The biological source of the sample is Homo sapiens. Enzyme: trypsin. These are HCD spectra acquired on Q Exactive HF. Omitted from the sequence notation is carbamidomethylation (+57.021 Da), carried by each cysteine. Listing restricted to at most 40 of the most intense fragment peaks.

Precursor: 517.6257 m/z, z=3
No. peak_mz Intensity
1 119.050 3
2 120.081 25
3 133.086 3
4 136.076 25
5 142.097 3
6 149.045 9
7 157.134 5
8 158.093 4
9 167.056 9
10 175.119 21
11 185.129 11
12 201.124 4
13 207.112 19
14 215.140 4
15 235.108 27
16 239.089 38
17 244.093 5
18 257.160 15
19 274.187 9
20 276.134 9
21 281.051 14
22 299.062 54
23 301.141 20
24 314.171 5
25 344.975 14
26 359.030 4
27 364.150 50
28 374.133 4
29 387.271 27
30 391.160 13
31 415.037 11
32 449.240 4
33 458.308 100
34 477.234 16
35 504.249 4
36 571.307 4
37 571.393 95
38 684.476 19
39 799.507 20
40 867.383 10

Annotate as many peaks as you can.
y1 175.119, y2 274.187, y3 387.271, y4 458.308, y5 571.393, y6 684.476, y7 799.507, b2 235.108, b3 364.150, b4 477.234, b7 867.383, y1-NH3 158.093, y2-NH3 257.160, a2 207.112, a4 449.240, internal-LA-CO 157.134, internal-LA 185.129, internal-QD 244.093, internal-FQ 276.134, internal-AEI 314.171, internal-FQD 391.160, internal-IFQD 504.249, immonium F 120.081, immonium Y 136.076

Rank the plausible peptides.
YAEIFQDLLALVR (99%)

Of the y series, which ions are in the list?
y1, y2, y3, y4, y5, y6 and y7.